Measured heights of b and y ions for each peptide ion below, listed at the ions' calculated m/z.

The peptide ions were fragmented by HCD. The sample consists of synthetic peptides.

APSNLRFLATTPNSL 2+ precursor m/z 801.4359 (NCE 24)
```
430.230  999 [y4]
531.277  214 [y5]
586.825  36 [b11 2+]
632.325  36 [y6]
692.373  178 [b13 2+]
703.362  71 [y7]
735.889  285 [b14 2+]
765.917  107 [y14 2+]
899.510  178 [b8]
970.547  143 [b9]
1071.595  214 [b10]
1172.642  892 [b11]
```

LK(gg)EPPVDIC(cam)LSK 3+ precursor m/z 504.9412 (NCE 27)
```
147.113  30 [y1]
234.145  60 [y2]
243.140  10 [b3 2+]
291.666  260 [b4 2+]
310.675  50 [y5 2+]
340.192  460 [b5 2+]
347.229  60 [y3]
356.229  80 [b2]
368.189  20 [y6 2+]
389.727  20 [b6 2+]
447.240  30 [b7 2+]
466.250  40 [y8 2+]
485.272  190 [b3]
503.782  10 [b8 2+]
507.260  280 [y4]
514.776  80 [y9 2+]
582.325  619 [b4]
620.344  200 [y5]
679.377  40 [b5]
700.366  30 [y11 2+]
735.371  999 [y6]
778.446  60 [b6]
834.439  180 [y7]
893.473  100 [b7]
931.492  50 [y8]
1006.557  10 [b8]
```

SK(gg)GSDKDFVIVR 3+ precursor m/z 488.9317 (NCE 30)
```
175.119  110 [y1]
194.139  10 [y3 2+]
243.674  20 [y4 2+]
274.187  110 [y2]
317.208  20 [y5 2+]
330.177  110 [b2]
387.199  20 [b3]
387.271  509 [y3]
416.693  90 [b7 2+]
438.769  90 [y7 2+]
486.340  410 [y4]
490.228  60 [b8 2+]
496.282  60 [y8 2+]
539.798  60 [y9 2+]
568.309  999 [y10 2+]
589.258  30 [b5]
633.408  350 [y5]
689.378  50 [y11 2+]
748.435  370 [y6]
832.380  60 [b7]
979.448  50 [b8]
1135.611  30 [y10]
```

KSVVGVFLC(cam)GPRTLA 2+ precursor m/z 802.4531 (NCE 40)
```
203.139  12 [y2]
216.134  234 [b2]
315.203  284 [b3]
414.271  111 [b4]
460.288  25 [y4]
471.293  86 [b5]
557.341  148 [y5]
570.361  49 [b6]
614.362  296 [y6]
717.429  12 [b7]
774.393  321 [y7]
887.477  333 [y8]
990.544  25 [b9]
1034.545  629 [y9]
1133.614  197 [y10]
1190.635  999 [y11]
1289.703  444 [y12]
1388.772  74 [y13]
1475.804  62 [y14]
```

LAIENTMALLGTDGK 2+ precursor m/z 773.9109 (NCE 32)
```
147.113  50 [y1]
185.128  889 [b2]
204.134  240 [y2]
298.213  280 [b3]
319.161  180 [y3]
420.209  160 [y4]
427.255  120 [b4]
477.230  999 [y5]
590.314  649 [y6]
625.308  90 [y12 2+]
703.398  440 [y7]
774.436  799 [y8]
844.423  50 [b8]
905.476  579 [y9]
957.507  20 [b9]
1006.524  410 [y10]
1120.567  619 [y11]
1249.609  659 [y12]
1362.693  180 [y13]
1433.730  50 [y14]
```

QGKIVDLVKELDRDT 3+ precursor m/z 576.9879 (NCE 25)
```
438.725  999 [y7 2+]
544.801  999 [y9 2+]
619.305  333 [y5]
708.391  333 [y12 2+]
748.347  666 [y6]
876.442  333 [y7]
```

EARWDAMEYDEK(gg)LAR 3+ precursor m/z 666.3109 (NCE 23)
```
175.119  330 [y1]
246.156  410 [y2]
301.193  80 [y4 2+]
359.240  320 [y3]
365.169  50 [b6 2+]
365.714  110 [y5 2+]
423.227  270 [y6 2+]
430.690  120 [b7 2+]
495.211  380 [b8 2+]
504.759  679 [y7 2+]
569.280  210 [y8 2+]
576.743  90 [b9 2+]
601.378  340 [y4]
658.294  400 [b5]
670.319  120 [y10 2+]
729.331  669 [b6]
819.846  160 [b12 2+]
845.448  889 [y6]
860.372  699 [b7]
876.388  150 [b13 2+]
911.907  150 [b14 2+]
989.415  999 [b8]
1008.511  689 [y7]
1137.553  250 [y8]
1152.478  170 [b9]
1267.505  130 [b10]
1396.547  80 [b11]
```